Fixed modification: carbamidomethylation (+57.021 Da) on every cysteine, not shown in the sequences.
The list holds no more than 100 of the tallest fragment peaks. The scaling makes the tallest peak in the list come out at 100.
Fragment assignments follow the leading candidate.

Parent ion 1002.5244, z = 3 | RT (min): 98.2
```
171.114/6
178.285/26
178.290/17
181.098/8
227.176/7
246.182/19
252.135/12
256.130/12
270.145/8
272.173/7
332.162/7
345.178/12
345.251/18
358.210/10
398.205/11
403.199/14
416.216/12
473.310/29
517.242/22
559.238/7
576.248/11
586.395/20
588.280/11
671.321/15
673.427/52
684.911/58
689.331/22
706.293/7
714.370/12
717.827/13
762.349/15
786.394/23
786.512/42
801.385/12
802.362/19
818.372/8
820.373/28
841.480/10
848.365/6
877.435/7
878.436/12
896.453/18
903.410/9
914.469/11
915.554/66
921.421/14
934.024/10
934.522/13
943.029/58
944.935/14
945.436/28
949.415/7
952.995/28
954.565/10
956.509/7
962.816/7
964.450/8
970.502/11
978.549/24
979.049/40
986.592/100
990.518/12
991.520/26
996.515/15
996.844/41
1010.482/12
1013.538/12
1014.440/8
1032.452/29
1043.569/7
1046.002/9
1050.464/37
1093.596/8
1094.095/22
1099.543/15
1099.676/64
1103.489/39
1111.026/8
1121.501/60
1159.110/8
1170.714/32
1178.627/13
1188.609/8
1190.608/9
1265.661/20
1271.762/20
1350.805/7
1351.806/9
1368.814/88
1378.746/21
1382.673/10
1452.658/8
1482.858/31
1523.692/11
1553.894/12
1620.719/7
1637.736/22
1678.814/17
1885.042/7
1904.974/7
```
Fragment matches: y2 +VK at 246.182, y3 +V at 345.251, y4 +Q at 473.310, y5 +I at 586.395, y6 +S at 673.427, y7 +L at 786.512, y8 +E at 915.554, y9 +A at 986.592, y10 +L at 1099.676, y11 +A at 1170.714, y12 +T at 1271.762, y13 +P at 1368.814, y13^2+ at 684.911, y14 +N at 1482.858, y15 +A at 1553.894, y18 +PSF at 1885.042, y18^2+ at 943.029, y19^2+ +A at 978.549, y21^2+ +TE at 1093.596, y22^2+ +M at 1159.110, b4 at 345.178, b5 +A at 416.216, b6 +C at 576.248, b7 +L at 689.331, b8 +M at 820.373, b9 +T at 921.421, b10 +E at 1050.464, b11 +A at 1121.501, b14 +PSF at 1452.658, b15 +A at 1523.692, b16 +N at 1637.736, y13-H2O at 1350.805, y18-H2O^2+ at 934.024, y18-NH3^2+ at 934.522, b3-H2O at 256.130, b5-H2O at 398.205, b7-H2O at 671.321, b8-H2O at 802.362, b9-H2O at 903.410, b10-H2O at 1032.452, b11-H2O at 1103.489, b16-NH3 at 1620.719, precursor-H2O^3+ at 996.515, precursor-NH3^3+ at 996.844, int. PTA-H2O at 252.135, int. PTA at 270.145, int. PSF at 332.162, int. APSF at 403.199, int. PSFAN at 517.242, y19^2+ iso1 at 979.049, y13-H2O iso1 at 1351.806
Candidate peptides:
* TTAAACLMTEAPSFANPTALAELSIQVVK [near certain, 99%]
Molecular formula: C131H217N33O43S2
Precursor mass error: +8.8 ppm
Share of listed intensity explained: 69%
Observed mass: 3004.551 Da
Residues whose order the peaks leave open: T1-A4, P12-F14, V28-K29

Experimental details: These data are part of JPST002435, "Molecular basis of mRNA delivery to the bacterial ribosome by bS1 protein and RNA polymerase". Sample origin: Escherichia coli. Experimental condition: fraction: peptide SEC fraction 7. Digestion was done with trypsin. Instrument: Orbitrap Fusion Lumos (fragmentation by HCD).